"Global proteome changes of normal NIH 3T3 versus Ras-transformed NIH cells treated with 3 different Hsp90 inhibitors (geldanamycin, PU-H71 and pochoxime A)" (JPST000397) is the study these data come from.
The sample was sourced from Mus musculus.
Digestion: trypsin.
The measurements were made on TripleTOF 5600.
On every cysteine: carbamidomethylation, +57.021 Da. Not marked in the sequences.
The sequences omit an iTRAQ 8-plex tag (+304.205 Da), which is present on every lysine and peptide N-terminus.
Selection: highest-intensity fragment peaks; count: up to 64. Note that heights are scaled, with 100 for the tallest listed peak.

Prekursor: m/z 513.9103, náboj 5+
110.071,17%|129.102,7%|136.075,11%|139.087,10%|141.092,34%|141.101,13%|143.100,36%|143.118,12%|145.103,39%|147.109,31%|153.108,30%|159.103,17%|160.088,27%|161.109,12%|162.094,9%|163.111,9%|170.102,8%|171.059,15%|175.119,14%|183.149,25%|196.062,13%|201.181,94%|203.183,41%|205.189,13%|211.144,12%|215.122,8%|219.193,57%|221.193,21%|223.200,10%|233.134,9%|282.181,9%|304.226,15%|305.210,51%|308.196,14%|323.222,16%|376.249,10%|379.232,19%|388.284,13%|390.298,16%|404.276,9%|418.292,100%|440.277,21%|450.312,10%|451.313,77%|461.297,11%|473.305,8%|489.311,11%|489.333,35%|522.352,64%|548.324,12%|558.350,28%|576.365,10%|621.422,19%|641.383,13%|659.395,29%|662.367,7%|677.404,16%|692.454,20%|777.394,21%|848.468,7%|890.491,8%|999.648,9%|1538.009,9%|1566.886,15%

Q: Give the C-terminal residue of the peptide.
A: K = lysine.

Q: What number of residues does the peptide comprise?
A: Residue count: 16.

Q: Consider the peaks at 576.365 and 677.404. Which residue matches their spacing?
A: The gap amounts to 101.039; the matching residue is threonine (T) at residue mass 101.048.

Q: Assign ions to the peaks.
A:
y1	451.31
y2	522.35
y3	621.42
y4	692.45
y7	999.65
b1	418.29
b2	489.33
b3	576.37
b4	677.40
b9	1566.89
b3-H2O	558.35
b4-H2O	659.40
a1	390.30
int(PIA)	282.18
int(PPI)	308.20
int(PPIA)	379.23
int(KDND)	777.39
intact tag	305.21

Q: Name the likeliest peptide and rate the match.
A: IASTLKDNDPPIAVAK
Assignment confidence: 99%

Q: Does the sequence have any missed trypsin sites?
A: 1 altogether: after K6.

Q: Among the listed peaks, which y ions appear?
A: y1, y2, y3, y4 and y7.

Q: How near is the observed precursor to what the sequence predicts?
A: The error is -6.0 ppm relative to the theoretical m/z of 513.9134.

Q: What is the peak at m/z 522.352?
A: The ion y2 accounts for m/z 522.352: the last 2 residues (AK), charge 1+.